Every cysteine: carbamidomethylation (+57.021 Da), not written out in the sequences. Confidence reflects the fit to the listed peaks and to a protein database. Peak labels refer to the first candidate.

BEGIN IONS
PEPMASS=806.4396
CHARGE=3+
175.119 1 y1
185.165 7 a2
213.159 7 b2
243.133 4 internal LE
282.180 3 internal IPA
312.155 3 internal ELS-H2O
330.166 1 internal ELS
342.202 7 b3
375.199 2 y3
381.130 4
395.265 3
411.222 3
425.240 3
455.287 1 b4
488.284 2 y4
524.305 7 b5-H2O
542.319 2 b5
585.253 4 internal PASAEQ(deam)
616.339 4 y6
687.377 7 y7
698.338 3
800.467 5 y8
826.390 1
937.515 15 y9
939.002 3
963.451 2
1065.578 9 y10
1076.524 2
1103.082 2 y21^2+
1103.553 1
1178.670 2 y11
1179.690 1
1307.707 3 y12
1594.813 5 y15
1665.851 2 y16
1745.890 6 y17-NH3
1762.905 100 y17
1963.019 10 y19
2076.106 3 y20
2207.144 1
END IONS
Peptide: VLELSIPASAEQ(deam)IQHLAGAIAER, 98%
PTMs: deamidation on Q12; Molecular formula: C106H177N29O35; Precursor error: +0.3 ppm; Cleavages seen: 17 of 22; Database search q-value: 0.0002; Protein match: Laminin subunit beta-2 (LAMB2, P55268); Residues: 1540-1562; Species: Homo sapiens; Observed mass: 2416.297 Da; Stretches of unproven order: V1-L2, S9-E11, G18-A19, A21-E22

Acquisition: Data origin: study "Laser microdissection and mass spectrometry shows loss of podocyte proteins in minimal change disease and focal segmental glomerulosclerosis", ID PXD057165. Source species: Homo sapiens. Sample conditions: material: kidney glomeruli (laser-microdissected, FFPE biopsy); clinical group: control (time zero kidney transplant). Protein cleavage by trypsin. Spectra from Q Exactive.